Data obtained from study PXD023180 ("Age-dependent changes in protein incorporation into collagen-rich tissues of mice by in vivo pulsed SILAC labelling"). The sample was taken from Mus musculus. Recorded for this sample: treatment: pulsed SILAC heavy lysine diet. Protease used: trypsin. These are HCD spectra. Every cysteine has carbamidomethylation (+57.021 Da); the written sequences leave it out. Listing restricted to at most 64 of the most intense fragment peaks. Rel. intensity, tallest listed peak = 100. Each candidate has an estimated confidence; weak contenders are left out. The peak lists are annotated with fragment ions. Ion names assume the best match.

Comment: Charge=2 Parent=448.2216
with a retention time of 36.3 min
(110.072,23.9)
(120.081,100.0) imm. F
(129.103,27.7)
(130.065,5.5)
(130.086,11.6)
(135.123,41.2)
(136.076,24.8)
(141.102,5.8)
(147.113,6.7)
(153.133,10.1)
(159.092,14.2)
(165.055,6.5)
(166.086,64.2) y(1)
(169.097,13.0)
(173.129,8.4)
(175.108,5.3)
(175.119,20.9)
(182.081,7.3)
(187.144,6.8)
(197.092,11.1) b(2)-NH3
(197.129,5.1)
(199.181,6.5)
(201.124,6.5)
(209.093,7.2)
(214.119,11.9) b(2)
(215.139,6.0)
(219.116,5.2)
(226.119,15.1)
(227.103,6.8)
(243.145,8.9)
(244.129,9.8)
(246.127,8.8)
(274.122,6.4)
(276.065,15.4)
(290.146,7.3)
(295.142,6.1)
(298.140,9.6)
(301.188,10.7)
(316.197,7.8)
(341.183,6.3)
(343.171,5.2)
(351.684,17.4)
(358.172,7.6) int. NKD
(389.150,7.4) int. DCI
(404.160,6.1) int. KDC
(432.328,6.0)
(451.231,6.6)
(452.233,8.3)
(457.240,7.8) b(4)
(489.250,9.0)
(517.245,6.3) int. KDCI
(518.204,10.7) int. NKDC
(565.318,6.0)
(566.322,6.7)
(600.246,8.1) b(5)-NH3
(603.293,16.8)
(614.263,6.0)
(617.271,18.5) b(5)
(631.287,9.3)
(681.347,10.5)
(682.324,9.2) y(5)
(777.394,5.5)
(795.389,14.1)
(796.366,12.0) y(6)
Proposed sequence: VNKDCIF
Match probability: 0.98
Mods: only the fixed ones | Elemental formula: C39H62N10O12S | Calculated mass: 894.4269 Da | Precursor error: +1.9 ppm | Explained intensity: 35% | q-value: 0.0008 | Cleavage: one end was not made by the enzyme | Order taken from the database: K3-D4